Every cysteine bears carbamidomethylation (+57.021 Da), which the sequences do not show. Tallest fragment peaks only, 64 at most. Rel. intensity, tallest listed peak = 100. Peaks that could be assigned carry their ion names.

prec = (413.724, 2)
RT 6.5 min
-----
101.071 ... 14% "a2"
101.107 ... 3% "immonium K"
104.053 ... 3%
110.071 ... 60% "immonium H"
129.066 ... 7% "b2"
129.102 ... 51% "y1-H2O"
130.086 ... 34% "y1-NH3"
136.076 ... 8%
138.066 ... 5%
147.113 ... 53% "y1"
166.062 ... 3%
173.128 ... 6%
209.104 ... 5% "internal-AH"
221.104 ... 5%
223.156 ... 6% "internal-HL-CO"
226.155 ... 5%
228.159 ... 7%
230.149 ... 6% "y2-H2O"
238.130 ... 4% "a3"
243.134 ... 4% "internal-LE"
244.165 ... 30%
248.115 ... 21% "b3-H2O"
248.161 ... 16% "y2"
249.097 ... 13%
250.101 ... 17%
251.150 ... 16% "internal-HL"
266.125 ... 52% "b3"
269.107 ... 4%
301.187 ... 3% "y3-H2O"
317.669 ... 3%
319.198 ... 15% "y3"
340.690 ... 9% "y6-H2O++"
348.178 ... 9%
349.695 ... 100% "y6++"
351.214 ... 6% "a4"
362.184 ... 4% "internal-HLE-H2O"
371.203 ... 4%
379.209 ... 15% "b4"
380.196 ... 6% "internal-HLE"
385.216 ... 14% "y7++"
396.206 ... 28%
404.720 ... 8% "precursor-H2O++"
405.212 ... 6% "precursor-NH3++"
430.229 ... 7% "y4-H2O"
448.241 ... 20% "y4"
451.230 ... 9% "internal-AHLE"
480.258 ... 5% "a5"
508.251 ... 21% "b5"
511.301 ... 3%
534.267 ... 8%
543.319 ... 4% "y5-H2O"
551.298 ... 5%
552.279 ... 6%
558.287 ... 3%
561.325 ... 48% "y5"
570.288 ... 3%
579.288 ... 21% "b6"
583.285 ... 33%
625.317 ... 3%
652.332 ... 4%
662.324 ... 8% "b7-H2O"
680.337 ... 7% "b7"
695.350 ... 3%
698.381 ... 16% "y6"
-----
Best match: GAHLEATK
Conf.: 99%
Chemical formula: C35H59N11O12
Theoretical neutral mass: 825.4345 Da
Share of listed intensity explained: 76%
Protein: Serine peptidase inhibitor Kazal type 8 (putative) (SPINK8, A0A5F5Q102)
Position in protein: 31-38
Protein's organism: Equus caballus
Neutral mass: 825.433 Da
Order not shown by the fragments: none

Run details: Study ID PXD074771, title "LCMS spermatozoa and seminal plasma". Organism(s): Equus caballus. Paired proteomic comparison of seminal plasma and spermatozoa fractions obtained from the same ejaculates of adult stallions. The aim is to compare abundance-based functional specialization between the two semen compartments. Ejaculates separated into seminal plasma and sperm pellet; proteins digested and analysed by Vanquish nanoLC with Orbitrap Exploris 240 in DDA mode; Sequest HT search against horse UniProt proteome, 1% FDR. Recorded for this sample: material: spermatozoa (semen pellet). The proteins were cleaved with trypsin. Fragmentation = HCD.